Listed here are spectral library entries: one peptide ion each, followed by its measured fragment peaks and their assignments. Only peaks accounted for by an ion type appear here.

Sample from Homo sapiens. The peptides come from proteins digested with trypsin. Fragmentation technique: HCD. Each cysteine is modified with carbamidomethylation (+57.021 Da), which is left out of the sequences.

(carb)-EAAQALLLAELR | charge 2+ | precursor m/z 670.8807
m/z 143.082 (I 9) = AA internal
m/z 145.061 (I 14) = a1
m/z 172.108 (I 5) = AQ-CO internal
m/z 173.056 (I 58) = b1
m/z 175.119 (I 23) = y1
m/z 183.077 (I 7) = AE-H2O internal
m/z 200.103 (I 19) = AQ internal
m/z 201.087 (I 5) = AE internal
m/z 215.140 (I 7) = EL-CO internal
m/z 243.134 (I 3) = EL internal
m/z 244.093 (I 100) = b2
m/z 271.140 (I 25) = AAQ internal
m/z 271.177 (I 8) = y2-NH3
m/z 288.203 (I 46) = y2
m/z 297.120 (I 3) = b3-H2O
m/z 298.213 (I 7) = ALL internal
m/z 313.188 (I 7) = QAL internal
m/z 315.130 (I 44) = b3
m/z 342.179 (I 5) = AAQA internal
m/z 400.218 (I 4) = y3-NH3
m/z 411.297 (I 3) = ALLL internal
m/z 417.245 (I 12) = y3
m/z 427.258 (I 7) = LLAE internal
m/z 443.188 (I 20) = b4
m/z 471.255 (I 3) = y4-NH3
m/z 488.282 (I 46) = y4
m/z 497.203 (I 6) = b5-NH3
m/z 514.225 (I 49) = b5
m/z 601.366 (I 45) = y5
m/z 627.315 (I 9) = b6
m/z 714.450 (I 49) = y6
m/z 740.397 (I 4) = b7
m/z 827.535 (I 69) = y7
m/z 898.572 (I 87) = y8
m/z 1009.605 (I 11) = y9-NH3
m/z 1026.629 (I 43) = y9
m/z 1097.663 (I 14) = y10
m/z 1168.708 (I 14) = y11
Conf.: near certain